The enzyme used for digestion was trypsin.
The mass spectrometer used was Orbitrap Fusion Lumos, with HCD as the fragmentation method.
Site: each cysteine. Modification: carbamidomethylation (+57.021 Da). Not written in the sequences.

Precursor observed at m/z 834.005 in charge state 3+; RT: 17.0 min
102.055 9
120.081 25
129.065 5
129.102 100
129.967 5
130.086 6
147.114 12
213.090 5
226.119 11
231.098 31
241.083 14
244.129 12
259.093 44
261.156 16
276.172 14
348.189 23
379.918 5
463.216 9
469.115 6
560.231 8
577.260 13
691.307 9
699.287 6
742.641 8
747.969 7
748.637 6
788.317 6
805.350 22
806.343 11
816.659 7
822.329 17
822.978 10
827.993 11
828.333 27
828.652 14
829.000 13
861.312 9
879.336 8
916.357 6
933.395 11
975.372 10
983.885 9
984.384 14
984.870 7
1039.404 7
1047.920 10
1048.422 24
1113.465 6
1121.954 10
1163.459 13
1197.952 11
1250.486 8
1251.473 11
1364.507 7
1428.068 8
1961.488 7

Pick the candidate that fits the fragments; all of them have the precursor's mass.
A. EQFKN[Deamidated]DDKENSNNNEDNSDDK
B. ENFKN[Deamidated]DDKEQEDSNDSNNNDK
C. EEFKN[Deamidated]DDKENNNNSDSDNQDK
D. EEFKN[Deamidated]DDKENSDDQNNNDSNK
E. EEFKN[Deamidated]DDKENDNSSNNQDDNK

Option: D; peptide: EEFKN[Deamidated]DDKENSDDQNNNDSNK.

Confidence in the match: fairly high, 90%
Fragment assignments: 102.055 (a(1)); 120.081 (immonium F); 129.102 (y(1)-H2O); 130.086 (y(1)-NH3); 147.114 (y(1)); 231.098 (a(2)); 241.083 (b(2)-H2O); 244.129 (y(2)-NH3); 259.093 (b(2)); 261.156 (y(2)); 276.172 (internal FK); 348.189 (y(3)); 463.216 (y(4)); 560.231 (y(5)-NH3); 577.260 (y(5)); 691.307 (y(6)); 788.317 (y(7)-NH3); 805.350 (y(7)); 827.993 (p-H2O^3+); 828.333 (p-NH3^3+); 861.312 (b(7)-H2O); 879.336 (b(7)); 916.357 (y(8)-NH3); 933.395 (y(8)); 975.372 (y(17)-NH3^2+); 983.885 (y(17)^2+); 984.384 (y(17)^2+ M+1); 1039.404 (y(18)-NH3^2+); 1047.920 (y(18)^2+); 1048.422 (y(9)); 1163.459 (y(10)); 1250.486 (y(11)); 1364.507 (y(12))